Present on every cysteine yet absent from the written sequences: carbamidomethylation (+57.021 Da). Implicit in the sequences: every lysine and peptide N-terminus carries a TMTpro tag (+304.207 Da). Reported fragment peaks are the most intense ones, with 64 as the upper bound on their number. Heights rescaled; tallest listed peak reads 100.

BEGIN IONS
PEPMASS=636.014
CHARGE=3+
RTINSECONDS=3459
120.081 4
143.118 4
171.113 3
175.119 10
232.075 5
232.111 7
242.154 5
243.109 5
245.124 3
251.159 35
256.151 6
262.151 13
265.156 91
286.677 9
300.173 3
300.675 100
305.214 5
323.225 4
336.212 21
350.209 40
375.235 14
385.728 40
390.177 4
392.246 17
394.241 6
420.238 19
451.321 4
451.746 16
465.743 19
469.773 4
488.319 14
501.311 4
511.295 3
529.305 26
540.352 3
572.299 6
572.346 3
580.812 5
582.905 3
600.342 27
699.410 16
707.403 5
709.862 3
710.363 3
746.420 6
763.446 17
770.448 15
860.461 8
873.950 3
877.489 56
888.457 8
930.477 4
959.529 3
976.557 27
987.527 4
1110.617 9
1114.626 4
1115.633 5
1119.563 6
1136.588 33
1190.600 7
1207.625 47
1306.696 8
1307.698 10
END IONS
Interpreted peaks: y1 at 175.119 | y2 at 262.151 | y3 at 375.235 | y4 at 488.319 | y6 at 763.446 | y7 at 877.489 | y8 at 976.557 | y9 at 1136.588 | y10 at 1207.625 | y11 at 1306.696 | b1 at 392.246 | b2 at 529.305 | b2++ at 265.156 | b3 at 600.342 | b3++ at 300.675 | b4 at 699.410 | b4++ at 350.209 | b5 at 770.448 | b5++ at 385.728 | b6 at 930.477 | b6++ at 465.743 | b8++ at 572.299 | b10++ at 709.862 | y2-NH3 at 245.124 | y6-NH3 at 746.420 | y7-NH3 at 860.461 | y8-NH3 at 959.529 | y9-NH3 at 1119.563 | y10-NH3 at 1190.600 | b2-H2O at 511.295 | b2-H2O++ at 256.151 | a2 at 501.311 | a3 at 572.346 | int. AV-CO at 143.118 | int. AV at 171.113 | int. AC at 232.075 | int. NQ at 243.109 | int. NQF at 390.177 | imm. F at 120.081 | cleaved tag at 305.214 | b10++ M+1 at 710.363 | y11 M+1 at 1307.698
Best hit: SHAVACVNQFIISR
Estimated probability: 99%
Close rivals: n/a
Modifications: only the fixed ones | Calculated monoisotopic mass: 1905.0215 Da | Matched intensity: 80% | Bond coverage: 12 of 13 | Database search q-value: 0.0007 | Organism: Mus musculus | Precursor neutral mass: 1905.020 Da | Stretches of unproven order: Q9-F10

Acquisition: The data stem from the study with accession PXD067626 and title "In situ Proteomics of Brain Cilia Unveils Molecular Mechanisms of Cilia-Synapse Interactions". Sample origin: Mus musculus. The protein sample was treated with trypsin for digestion. Dissociation method: HCD.